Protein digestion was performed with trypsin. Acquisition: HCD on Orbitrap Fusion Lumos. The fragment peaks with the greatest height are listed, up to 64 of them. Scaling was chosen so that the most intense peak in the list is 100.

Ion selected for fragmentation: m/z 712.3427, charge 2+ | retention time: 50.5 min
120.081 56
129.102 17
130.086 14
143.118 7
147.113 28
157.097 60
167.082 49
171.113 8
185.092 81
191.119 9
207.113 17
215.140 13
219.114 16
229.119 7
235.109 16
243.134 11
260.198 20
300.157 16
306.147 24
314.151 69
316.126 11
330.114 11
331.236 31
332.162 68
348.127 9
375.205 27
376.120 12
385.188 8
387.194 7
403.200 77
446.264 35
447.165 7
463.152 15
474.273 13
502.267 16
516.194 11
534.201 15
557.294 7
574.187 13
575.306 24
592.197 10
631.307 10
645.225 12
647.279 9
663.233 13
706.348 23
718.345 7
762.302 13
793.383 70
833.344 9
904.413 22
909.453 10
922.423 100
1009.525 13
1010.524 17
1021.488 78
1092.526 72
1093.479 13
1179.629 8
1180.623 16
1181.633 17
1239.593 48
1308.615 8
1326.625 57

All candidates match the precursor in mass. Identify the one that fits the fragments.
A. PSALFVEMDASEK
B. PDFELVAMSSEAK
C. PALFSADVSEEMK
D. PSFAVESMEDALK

D
b and y ions matched to peaks: 4 for A, 2 for B, 2 for C and 18 for D.

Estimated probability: 0.99
Assignments: 120.08 F immonium, 129.10 y1-H2O, 130.09 y1-NH3, 143.12 internal AV-CO, 147.11 y1, 157.10 a2, 167.08 b2-H2O, 171.11 internal AV, 185.09 b2, 191.12 internal FA-CO, 207.11 internal SF-CO, 219.11 internal FA, 229.12 internal VE, 235.11 internal SF, 260.20 y2, 300.16 internal AVE, 306.15 internal SFA, 314.15 b3-H2O, 331.24 y3, 332.16 b3, 375.21 a4, 376.12 internal MED, 385.19 b4-H2O, 403.20 b4, 446.26 y4, 463.15 internal SMED, 474.27 a5, 502.27 b5, 557.29 y5-H2O, 575.31 y5, 631.31 b6, 706.35 y6, 718.35 b7, 793.38 y7, 904.41 y8-H2O, 922.42 y8, 1021.49 y9, 1092.53 y10, 1239.59 y11, 1308.62 y12-H2O, 1326.63 y12